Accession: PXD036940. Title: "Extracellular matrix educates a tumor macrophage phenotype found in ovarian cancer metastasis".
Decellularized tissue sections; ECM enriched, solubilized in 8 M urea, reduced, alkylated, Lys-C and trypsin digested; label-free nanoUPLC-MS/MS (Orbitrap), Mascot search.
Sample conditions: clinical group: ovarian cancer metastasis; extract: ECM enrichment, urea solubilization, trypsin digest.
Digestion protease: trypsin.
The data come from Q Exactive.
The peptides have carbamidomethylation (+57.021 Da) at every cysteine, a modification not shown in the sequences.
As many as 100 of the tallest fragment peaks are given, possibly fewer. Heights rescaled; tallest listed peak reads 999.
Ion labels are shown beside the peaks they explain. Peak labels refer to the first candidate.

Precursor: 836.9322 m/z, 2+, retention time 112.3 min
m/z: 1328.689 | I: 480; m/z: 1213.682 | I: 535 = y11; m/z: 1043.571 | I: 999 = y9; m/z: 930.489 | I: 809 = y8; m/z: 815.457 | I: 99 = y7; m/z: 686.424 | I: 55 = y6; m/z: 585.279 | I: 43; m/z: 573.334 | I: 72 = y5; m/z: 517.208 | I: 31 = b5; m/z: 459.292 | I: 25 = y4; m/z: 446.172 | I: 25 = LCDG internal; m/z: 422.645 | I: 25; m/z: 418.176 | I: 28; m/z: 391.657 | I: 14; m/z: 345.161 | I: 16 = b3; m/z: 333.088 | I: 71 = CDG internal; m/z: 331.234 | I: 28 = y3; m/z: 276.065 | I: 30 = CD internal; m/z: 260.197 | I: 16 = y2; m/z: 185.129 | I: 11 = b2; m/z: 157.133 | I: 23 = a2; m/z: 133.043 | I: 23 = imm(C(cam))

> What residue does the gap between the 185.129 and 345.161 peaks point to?
Taking the difference yields 160.032, in agreement with cysteine (C) with carbamidomethylation, residue mass 160.031.

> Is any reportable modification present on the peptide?
The answer is no.

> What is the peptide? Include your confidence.
ALCDGLIDELNQALK, 99%

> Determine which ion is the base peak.
m/z 1043.571 is due to y9, that is, the last 9 residues (IDELNQALK), charge 1+.

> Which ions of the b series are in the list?
b2, b3 and b5.

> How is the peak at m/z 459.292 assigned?
The ion at m/z 459.292 is y4, corresponding to the last 4 residues (QALK), charge 1+.

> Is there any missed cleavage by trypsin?
None present.